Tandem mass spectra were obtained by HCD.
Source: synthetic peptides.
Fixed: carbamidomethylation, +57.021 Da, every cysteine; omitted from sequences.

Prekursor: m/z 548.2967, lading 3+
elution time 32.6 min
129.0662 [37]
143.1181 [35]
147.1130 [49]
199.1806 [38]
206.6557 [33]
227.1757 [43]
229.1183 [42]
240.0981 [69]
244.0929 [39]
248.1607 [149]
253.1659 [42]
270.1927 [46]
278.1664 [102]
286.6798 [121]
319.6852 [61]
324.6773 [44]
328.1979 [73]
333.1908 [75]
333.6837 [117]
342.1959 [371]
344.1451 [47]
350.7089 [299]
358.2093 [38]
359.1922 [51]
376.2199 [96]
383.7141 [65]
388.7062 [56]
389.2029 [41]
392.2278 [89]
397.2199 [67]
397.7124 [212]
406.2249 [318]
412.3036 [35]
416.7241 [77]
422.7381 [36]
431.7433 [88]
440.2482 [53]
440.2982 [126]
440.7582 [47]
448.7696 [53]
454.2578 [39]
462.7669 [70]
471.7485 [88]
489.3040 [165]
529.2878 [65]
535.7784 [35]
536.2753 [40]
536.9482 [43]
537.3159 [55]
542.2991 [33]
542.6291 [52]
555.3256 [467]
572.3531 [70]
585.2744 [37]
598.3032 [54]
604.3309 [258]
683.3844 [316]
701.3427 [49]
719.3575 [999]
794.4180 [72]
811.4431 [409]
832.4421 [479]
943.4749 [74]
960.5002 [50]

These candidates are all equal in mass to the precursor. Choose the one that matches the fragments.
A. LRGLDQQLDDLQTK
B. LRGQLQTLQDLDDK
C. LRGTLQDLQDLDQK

It is A, LRGLDQQLDDLQTK. The matched b and y ions number 18 for A, 2 for B and 2 for C.

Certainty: 0.99
Interpreted peaks:
147.11,y1
229.12,int LD
244.09,int DQ
248.16,y2
253.17,b2-NH3
270.19,b2
278.17,b5++
333.19,b6-H2O++
333.68,b6-NH3++
342.20,b6++
344.15,int LDD
358.21,y3-H2O
359.19,y3-NH3
376.22,y3
397.22,b7-H2O++
397.71,b7-NH3++
406.22,b7++
412.30,a4
416.72,y7++
440.30,b4
454.26,b8-NH3++
462.77,b8++
471.75,y8-H2O++
489.30,y4
535.78,y9-H2O++
536.28,y9-NH3++
537.32,b5-H2O
542.30,parent-H2O+++
542.63,parent-H2O+++ iso1
555.33,b5
604.33,y5
683.38,b6
701.34,y6-H2O
719.36,y6
794.42,b7-NH3
811.44,b7
832.44,y7
943.47,y8-NH3
960.50,y8